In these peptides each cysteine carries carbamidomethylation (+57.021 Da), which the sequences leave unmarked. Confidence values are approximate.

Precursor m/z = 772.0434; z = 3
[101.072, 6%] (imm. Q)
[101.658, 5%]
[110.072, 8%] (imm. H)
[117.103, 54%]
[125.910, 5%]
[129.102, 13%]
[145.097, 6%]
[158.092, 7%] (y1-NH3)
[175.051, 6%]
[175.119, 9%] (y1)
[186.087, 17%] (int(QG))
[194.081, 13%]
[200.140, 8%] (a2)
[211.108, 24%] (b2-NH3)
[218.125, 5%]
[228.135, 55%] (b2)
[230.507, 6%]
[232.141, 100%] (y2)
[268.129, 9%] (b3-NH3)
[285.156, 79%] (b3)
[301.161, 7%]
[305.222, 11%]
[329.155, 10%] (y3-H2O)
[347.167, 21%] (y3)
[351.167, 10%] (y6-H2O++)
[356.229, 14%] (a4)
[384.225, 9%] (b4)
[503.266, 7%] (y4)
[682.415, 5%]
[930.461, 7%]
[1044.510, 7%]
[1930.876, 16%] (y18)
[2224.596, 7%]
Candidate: VQGVTAESGGFTIHPNTDRN(+0.98)GR - 90%
Modifications: deamidation on N20; Error: -0.6 ppm; Bond coverage: 7 of 21; Protein: DUF541 domain-containing protein (H16_A2977, Q0K7G8); Protein positions: 80-101; Species: Cupriavidus necator; Measured neutral mass: 2313.108 Da; Order not fixed by the main ion series: V1-Q2, T5-D18

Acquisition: Sample organism: Cupriavidus necator H16. Sample conditions: strain: Re2058/pCB113 (derived from H16); material: promoter pull-down eluate from crude protein extract; medium: mineral salts medium with canola oil and urea; treatment: promoter DNA pull-down. Protease used: trypsin. Spectrometer: Q Exactive HF. Peaks come from MaxQuant's processed lists, in which most multiply charged fragments are given as 1+.